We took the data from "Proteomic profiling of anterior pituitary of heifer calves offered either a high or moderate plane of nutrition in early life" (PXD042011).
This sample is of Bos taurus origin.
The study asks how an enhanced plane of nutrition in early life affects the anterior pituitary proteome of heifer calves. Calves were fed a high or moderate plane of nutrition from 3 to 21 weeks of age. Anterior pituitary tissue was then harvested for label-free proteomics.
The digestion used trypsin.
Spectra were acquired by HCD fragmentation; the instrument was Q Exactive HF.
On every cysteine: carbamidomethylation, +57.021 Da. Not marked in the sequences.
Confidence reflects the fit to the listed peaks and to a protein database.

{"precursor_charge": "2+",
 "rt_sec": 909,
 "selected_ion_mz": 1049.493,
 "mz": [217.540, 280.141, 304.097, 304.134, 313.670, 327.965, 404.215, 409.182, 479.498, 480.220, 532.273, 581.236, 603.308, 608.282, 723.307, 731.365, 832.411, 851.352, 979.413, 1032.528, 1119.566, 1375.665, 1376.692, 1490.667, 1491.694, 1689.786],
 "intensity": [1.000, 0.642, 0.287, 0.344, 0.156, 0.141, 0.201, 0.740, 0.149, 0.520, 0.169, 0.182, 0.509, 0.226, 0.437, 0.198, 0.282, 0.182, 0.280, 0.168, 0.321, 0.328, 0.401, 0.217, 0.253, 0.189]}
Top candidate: AAHEAQDGAQSSLTQAQQEK (99%)
Chemical formula: C84H136N28O35 | Calculated monoisotopic mass: 2096.9723 Da | Intensity explained: 63% | Bond coverage: 13 of 19 | Protein match: Nuclear mitotic apparatus protein 1 (NUMA1, A0ABI0P0E9) | Location: 625-644 | Protein's organism: Bos taurus | Order not shown by the fragments: A1-H3, G8-A9, S12-L13, Q18-K20
Fragment assignments: 404.215 y3 +QEK, 532.273 y4 +Q, 603.308 y5 +A, 731.365 y6 +Q, 832.411 y7 +T, 1032.528 y9 +SL, 1119.566 y10 +S, 1375.665 y13 +GAQ, 1689.786 y16 +AQD, 280.141 b3 +AAH, 409.182 b4 +E, 480.220 b5 +A, 608.282 b6 +Q, 723.307 b7 +D, 851.352 b9 +GA, 979.413 b10 +Q